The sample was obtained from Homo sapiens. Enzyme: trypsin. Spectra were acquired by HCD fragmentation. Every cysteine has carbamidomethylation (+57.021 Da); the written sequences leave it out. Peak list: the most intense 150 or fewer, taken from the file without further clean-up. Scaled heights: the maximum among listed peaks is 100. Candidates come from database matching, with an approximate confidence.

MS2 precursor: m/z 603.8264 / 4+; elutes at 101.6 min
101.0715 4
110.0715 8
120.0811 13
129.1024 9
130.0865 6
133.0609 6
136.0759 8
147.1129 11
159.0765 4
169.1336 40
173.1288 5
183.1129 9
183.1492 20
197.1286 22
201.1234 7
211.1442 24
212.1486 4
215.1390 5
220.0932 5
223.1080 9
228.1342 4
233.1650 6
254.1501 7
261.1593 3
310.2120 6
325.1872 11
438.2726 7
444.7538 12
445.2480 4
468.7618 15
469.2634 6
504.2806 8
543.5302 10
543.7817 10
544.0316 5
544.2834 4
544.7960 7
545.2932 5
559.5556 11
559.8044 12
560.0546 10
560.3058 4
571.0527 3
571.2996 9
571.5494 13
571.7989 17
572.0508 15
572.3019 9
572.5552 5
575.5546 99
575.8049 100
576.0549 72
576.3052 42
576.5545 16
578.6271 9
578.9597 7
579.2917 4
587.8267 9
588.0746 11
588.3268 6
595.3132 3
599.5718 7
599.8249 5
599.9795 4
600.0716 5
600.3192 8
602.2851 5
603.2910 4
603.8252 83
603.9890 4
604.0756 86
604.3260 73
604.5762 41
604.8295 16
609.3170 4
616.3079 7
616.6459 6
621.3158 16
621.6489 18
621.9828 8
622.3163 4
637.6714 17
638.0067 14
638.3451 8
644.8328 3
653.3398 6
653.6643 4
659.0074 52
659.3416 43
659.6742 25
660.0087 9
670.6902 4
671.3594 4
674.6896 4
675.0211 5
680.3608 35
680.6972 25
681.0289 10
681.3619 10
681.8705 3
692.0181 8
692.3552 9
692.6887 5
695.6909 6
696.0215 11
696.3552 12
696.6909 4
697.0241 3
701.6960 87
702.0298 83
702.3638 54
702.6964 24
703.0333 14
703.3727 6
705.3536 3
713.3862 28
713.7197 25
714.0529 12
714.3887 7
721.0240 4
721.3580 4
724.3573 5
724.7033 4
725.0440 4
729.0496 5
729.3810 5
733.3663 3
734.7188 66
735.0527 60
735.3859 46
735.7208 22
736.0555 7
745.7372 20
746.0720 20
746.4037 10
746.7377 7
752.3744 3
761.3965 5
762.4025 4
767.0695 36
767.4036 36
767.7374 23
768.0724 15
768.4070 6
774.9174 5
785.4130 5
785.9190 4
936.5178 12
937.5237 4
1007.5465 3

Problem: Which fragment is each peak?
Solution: 147.1129: y1 +K | 444.7538: y8^2+ | 544.7960: y10^2+ +AE | 609.3170: y11^2+ +E | 644.8328: y12^2+ +A | 680.3608: y13^2+ +A | 578.6271: y16^3+ +RAM(+15.99) | 621.3158: y17^3+ +Q | 659.0074: y18^3+ +L | 701.6960: y19^3+ +Q | 734.7188: y20^3+ +V | 767.0695: y21^3+ +P | 575.5546: y21^4+ | 211.1442: b2 +LP | 310.2120: b3 +V | 438.2726: b4 +Q | 129.1024: y1-H2O | 130.0865: y1-NH3 | 201.1234: y2-NH3 | 183.1492: a2 | 587.8267: prec-CH4SO^4+ | 599.5718: prec-NH3^4+ | 603.8252: prec^4+ | 325.1872: PVQ internal | 101.0715: Q immonium | 212.1486: b2 13C | 545.2932: y10^2+ 13C | 575.8049: y21^4+ 13C | 576.0549: y21^4+ 13C2 | 576.3052: y21^4+ 13C3 | 578.9597: y16^3+ 13C | 579.2917: y16^3+ 13C2 | 588.0746: prec-CH4SO^4+ 13C | 588.3268: prec-CH4SO^4+ 13C2 | 599.8249: prec-NH3^4+ 13C | 600.0716: prec-NH3^4+ 13C2 | 600.3192: prec-NH3^4+ 13C3 | 604.0756: prec^4+ 13C | 604.3260: prec^4+ 13C2 | 604.5762: prec^4+ 13C3 | 621.6489: y17^3+ 13C | 621.9828: y17^3+ 13C2 | 622.3163: y17^3+ 13C3 | 659.3416: y18^3+ 13C | 659.6742: y18^3+ 13C2 | 660.0087: y18^3+ 13C3 | 702.0298: y19^3+ 13C | 702.3638: y19^3+ 13C2 | 702.6964: y19^3+ 13C3 | 735.0527: y20^3+ 13C | 735.3859: y20^3+ 13C2 | 735.7208: y20^3+ 13C3 | 767.4036: y21^3+ 13C | 767.7374: y21^3+ 13C2 | 768.0724: y21^3+ 13C3

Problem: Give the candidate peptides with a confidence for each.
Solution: LPVQLQRAM(+15.99)AAEAEASREARAK (99%)